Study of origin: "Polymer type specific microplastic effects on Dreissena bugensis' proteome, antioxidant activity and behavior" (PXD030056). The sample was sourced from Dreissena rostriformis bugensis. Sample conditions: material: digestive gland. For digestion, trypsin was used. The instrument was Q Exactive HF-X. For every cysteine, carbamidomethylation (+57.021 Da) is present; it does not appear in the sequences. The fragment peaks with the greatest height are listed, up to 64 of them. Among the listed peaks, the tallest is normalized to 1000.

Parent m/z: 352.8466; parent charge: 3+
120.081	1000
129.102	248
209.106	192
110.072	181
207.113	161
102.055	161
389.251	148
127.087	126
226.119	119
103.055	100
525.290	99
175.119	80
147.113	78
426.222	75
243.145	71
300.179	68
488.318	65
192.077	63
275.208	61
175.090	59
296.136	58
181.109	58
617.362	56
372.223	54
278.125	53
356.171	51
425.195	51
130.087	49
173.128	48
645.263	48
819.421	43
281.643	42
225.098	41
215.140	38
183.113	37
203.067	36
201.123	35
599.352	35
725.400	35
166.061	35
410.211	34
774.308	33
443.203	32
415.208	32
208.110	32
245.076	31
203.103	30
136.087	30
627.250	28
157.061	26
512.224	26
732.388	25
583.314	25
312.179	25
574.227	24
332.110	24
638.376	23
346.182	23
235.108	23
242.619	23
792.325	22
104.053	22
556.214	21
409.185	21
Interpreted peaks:
mz,ion
175.12,y1 +R
312.18,y2 +H
426.22,y3 +N
525.29,y4 +V
638.38,y5 +L
725.40,y6 +S
175.09,a2
102.06,imm(E)
104.05,imm(M)
110.07,imm(H)
Suggested sequence: AMESLVNHR
P(correct): 85%
PTMs: none
Calculated monoisotopic mass: 1055.5182 Da
Cleavages seen: 6 of 8
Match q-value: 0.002